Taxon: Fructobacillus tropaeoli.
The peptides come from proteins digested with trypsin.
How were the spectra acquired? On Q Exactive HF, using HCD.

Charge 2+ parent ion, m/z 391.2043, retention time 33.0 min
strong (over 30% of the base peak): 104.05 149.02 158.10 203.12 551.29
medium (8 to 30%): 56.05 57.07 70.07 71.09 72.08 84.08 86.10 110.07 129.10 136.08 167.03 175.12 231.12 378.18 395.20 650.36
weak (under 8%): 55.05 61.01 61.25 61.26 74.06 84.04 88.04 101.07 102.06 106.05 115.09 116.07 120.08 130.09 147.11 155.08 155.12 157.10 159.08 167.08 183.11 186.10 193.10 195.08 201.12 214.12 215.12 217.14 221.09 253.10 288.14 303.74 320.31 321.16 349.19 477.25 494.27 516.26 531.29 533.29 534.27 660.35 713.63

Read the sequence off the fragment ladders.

The neutral mass calculated from the precursor m/z 391.2043 and charge 2+ is 780.394 Da.

y series, C-terminal end first, starting from the mass of water plus a proton (19.018):
y1 175.12: +156.10 = R
y3 395.20: +220.08 = a gap that could be G + Y
y4 494.27: +99.07 = V
y5 551.29: +57.02 = G
y6 650.36: +99.07 = V
MH+ minus the last y ion: 131.04 = M

b fragments, read from the N-terminus, starting with one proton (1.007):
b2 231.12: +230.11 = a gap that could be M + V
b3 288.14: +57.02 = G

Combined: MVGV[220.08 Da]R. These steps give only the mass of each gap.

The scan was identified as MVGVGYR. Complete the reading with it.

GY accounts for the 220.08 gap (calc. 220.085).
The whole peptide comes to 780.395 Da, against 780.394 measured.

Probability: 0.99
Peaks accounted for:
175.12 y1
395.20 y3
494.27 y4
551.29 y5
650.36 y6
231.12 b2
288.14 b3
321.16 y2-17
378.18 y3-17
477.25 y4-17
534.27 y5-17
203.12 a2
129.10 internal VG-28
157.10 internal VG
193.10 internal GY-28
214.12 internal GVG
221.09 internal GY
72.08 immonium V
104.05 immonium M
136.08 immonium Y